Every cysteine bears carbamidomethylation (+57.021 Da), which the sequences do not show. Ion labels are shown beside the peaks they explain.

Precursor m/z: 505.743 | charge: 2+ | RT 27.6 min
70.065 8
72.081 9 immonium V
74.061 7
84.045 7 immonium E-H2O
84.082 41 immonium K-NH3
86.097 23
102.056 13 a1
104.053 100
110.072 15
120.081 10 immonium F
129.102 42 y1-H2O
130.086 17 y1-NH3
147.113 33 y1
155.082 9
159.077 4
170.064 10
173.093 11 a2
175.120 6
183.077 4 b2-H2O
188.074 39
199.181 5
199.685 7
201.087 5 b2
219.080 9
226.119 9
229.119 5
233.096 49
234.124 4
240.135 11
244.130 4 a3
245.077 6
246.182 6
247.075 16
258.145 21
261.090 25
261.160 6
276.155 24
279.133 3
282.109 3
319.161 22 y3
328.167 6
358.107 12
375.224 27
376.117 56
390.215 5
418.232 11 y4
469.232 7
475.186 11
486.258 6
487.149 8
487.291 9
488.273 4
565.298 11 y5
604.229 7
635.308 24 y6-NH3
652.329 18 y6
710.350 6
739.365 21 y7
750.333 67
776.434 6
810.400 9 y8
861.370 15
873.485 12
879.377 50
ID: EAASSFVGDK
Conf.: confident
Also possible: none
Elemental formula: C43H67N11O17; Cleavages seen: 7 of 9; Protein match: DNA 3'-5' helicase (FUT82_10320, A0A0B7GW50); Protein positions: 200-209; Order not fixed by the main ion series: E1-A2, G8-D9
Apparently also in the isolation window: MEDMEVEK, charge 2, m/z 505.71; its peaks: 261.090 -> b2; 276.155 -> y2; 375.224 -> y3; 376.117 -> b3; 750.333 -> y6; 879.377 -> y7

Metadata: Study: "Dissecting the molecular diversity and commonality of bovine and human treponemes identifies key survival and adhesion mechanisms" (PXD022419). Sample details: organism: Treponema phagedenis; material: cell pellet. Cleaved with trypsin. Tandem mass spectra were obtained on Q Exactive.